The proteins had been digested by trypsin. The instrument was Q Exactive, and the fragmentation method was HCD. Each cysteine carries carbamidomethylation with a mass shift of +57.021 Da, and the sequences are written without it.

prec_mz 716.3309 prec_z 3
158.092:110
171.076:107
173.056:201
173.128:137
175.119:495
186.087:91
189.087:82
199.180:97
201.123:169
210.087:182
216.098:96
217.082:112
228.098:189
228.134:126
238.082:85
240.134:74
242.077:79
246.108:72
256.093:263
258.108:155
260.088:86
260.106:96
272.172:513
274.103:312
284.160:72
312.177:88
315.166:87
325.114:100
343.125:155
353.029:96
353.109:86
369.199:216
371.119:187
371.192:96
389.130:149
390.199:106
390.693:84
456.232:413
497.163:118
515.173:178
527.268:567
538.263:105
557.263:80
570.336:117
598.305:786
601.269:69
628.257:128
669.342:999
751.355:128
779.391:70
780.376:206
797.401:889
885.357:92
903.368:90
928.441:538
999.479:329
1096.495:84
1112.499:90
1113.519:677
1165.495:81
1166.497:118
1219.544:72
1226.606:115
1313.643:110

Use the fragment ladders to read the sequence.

For the precursor at m/z 716.3309 in charge state 3+, the neutral mass is 2145.971 Da.

The y ions, taken from the C-terminus, build up from water plus a proton (19.018):
y1 175.119: +156.101 = R
y2 312.177: +137.058 = H
y3 369.199: +57.022 = G
y4 456.232: +87.033 = S
y5 527.268: +71.036 = A
y6 598.305: +71.037 = A
y7 669.342: +71.037 = A
y8 797.401: +128.059 = Q
y9 928.441: +131.040 = M
y10 999.479: +71.038 = A
y11 1113.519: +114.040 = N
y12 1226.606: +113.087 = L/I
y13 1313.643: +87.037 = S
Final y -> MH+: 833.34 = a stretch of undetermined residues

With a proton (1.007) as the starting point, the b ladder from the N-terminus reads:
b2 173.056: +172.049 = a mass that would fit D + G
b3 274.103: +101.047 = T
b4 389.130: +115.027 = D
b? 1219.544: +830.414 = a stretch of undetermined residues

The complement of y 1313.643 lies 445.21 from b 389.130: a stretch of undetermined residues

So far the sequence reads [172.049 Da]TD[445.21 Da]SLNAMQAAASGHR, with masses in place of the unread parts. L stands for leucine or isoleucine, which have the same mass.

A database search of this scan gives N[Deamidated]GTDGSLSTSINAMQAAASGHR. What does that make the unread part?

N[Deamidated]G accounts for the 172.049 gap (calc. 172.048).
GSLST accounts for the 445.21 gap (calc. 445.217).
Peptide mass: 2145.971 Da (calculated).

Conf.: high
Explained peaks: [(158.09, "y1-NH3"), (171.08, "internal ST-H2O"), (173.06, "b2"), (173.13, "internal SL-CO"), (175.12, "y1"), (186.09, "internal NA"), (189.09, "internal ST"), (201.12, "internal SL"), (216.10, "internal ASG"), (217.08, "internal TD"), (228.13, "internal IN"), (242.08, "internal DGS-H2O"), (246.11, "a3"), (256.09, "b3-H2O"), (260.09, "internal DGS"), (260.11, "internal MQ"), (274.10, "b3"), (312.18, "y2"), (315.17, "internal SIN"), (369.20, "y3"), (371.12, "b4-H2O"), (389.13, "b4"), (390.20, "y8-H2O++"), (390.69, "y8-NH3++"), (456.23, "y4"), (515.17, "b6-H2O"), (527.27, "y5"), (557.26, "y11++"), (598.31, "y6"), (628.26, "b7-H2O"), (669.34, "y7"), (751.36, "y15++"), (779.39, "y8-H2O"), (780.38, "y8-NH3"), (797.40, "y8"), (903.37, "b10-H2O"), (928.44, "y9"), (999.48, "y10"), (1096.50, "y11-NH3"), (1113.52, "y11"), (1219.54, "b13"), (1226.61, "y12"), (1313.64, "y13")]